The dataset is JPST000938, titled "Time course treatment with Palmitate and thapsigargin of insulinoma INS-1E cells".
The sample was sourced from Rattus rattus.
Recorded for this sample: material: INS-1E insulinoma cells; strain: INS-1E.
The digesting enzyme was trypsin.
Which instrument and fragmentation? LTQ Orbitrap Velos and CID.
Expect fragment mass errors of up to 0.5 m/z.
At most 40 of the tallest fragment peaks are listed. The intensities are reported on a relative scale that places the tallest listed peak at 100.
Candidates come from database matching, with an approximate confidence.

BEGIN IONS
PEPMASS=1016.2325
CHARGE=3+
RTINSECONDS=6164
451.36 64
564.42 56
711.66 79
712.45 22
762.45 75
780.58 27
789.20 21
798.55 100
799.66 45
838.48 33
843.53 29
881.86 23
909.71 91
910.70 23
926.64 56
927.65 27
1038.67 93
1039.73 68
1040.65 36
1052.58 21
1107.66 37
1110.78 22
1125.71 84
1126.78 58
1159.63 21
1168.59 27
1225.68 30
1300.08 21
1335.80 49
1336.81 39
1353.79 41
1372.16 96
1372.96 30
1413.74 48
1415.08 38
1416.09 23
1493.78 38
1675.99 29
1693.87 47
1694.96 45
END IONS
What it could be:
* [+304.2054]-TATALFESPLSATVQDALQSFLK[+304.2054], secure, 99%
Modified residues: an iTRAQ 8-plex tag on the N-terminus and an iTRAQ 8-plex tag on K23
Molecular formula: C124[13C]14H224N32[15N]2O42
Calculated monoisotopic mass: 3045.6848 Da
Intensity explained: 73%
Backbone bonds with an ion: 14 of 22
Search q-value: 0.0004
Source protein: Regulator of microtubule dynamics protein 3 (Rmdn3, Q66H15)
Residues: 387-409
Precursor neutral mass: 3045.676 Da
Order not shown by the fragments: T1-L5, S8-L10, S11-A12, T13-V14
Peak labels: y1 (451.36), y2 (564.42), y3 (711.66), y4 (798.55), y5 (926.64), y6 (1039.73), y7 (1110.78), y8 (1225.68), y9 (1353.79), b5 (762.45), b6 (909.71), b7 (1038.67), b10 (1335.80), b12 (1493.78), b14 (1693.87), b20^2 (1168.59), y4-H2O (780.58), b8-H2O (1107.66), b13-H2O^2 (789.20), b14-H2O (1675.99), b14-H2O^2 (838.48), b20-H2O^2 (1159.63), y4 isotope (799.66), b6 isotope (910.70), y5 isotope (927.65), y6 isotope (1040.65), b10 isotope (1336.81), b14 isotope (1694.96)